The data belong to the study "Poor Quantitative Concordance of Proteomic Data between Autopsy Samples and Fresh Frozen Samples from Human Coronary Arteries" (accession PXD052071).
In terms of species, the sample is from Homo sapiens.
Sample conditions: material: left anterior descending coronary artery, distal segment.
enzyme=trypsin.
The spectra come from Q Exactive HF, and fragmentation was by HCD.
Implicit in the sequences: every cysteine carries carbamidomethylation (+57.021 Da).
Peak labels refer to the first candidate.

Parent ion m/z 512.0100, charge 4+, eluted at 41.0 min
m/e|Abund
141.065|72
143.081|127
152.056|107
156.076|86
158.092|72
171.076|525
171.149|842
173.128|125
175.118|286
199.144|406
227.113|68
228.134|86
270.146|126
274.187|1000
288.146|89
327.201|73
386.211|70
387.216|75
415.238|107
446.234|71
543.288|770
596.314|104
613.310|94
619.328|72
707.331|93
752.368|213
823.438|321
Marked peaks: 175.12 (y1), 274.19 (y2), 446.23 (y4), 543.29 (y5), 288.15 (b2), 387.22 (b3), 613.31 (b5), 158.09 (y1-NH3)
Possible identities:
* MRVPEGPGAHEEVLPGDVR [0.90]
Molecular formula: C87H141N27O28S | Monoisotopic mass: 2044.0160 Da | Precursor error: -2.5 ppm | Intensity explained: 40% | Bonds covered: 7 of 18 | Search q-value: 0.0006 | Protein match: Tenascin-X (TNXB, P22105) | Location: 995-1013 | Precursor neutral mass: 2044.011 Da | Residues whose order the peaks leave open: M1-R2, P4-E5, G6-L14, G16-D17